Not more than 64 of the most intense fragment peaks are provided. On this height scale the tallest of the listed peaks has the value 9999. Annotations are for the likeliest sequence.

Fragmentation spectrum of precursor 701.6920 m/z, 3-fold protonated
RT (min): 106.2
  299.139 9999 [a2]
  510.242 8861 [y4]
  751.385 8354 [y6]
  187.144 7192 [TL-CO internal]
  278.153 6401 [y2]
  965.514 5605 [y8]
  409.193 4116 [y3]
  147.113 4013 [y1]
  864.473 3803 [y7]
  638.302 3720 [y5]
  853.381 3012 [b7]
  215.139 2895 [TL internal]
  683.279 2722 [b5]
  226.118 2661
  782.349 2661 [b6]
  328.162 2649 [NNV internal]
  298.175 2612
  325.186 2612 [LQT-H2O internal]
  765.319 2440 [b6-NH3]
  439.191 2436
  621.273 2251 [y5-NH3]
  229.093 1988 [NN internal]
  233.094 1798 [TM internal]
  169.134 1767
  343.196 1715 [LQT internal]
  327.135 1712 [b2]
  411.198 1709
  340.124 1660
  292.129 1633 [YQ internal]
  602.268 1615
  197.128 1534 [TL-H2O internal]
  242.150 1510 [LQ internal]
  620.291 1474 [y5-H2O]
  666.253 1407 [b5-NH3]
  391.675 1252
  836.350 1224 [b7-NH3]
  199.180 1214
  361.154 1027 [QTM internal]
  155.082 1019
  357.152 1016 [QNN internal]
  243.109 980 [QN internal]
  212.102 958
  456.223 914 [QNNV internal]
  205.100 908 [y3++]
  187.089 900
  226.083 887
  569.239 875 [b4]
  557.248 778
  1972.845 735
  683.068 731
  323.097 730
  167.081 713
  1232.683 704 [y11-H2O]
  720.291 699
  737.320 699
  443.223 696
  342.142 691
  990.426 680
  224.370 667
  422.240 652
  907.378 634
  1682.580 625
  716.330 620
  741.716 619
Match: YYQNNVAATLTLLQTMMK, 0.99
Elemental formula: C93H151N23O28S2; Theoretical neutral mass: 2102.0540 Da; Precursor mass error: +0.1 ppm; Intensity explained: 77%; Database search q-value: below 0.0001; Organism: Priestia megaterium; Measured neutral mass: 2102.054 Da; Order taken from the database: Q3-N4, A8-L10

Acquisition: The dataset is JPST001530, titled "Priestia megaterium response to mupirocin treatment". Sample from Priestia megaterium NBRC 15308 = ATCC 14581. The study examines the expression of two isoleucyl-tRNA synthetase genes (ileS1, constitutive; ileS2, stress-induced and conferring mupirocin resistance) in Priestia megaterium. Cells were grown under control conditions and with mupirocin, and their proteomes were analysed. Proteolysis was carried out with trypsin. Tandem mass spectra were obtained on Q Exactive.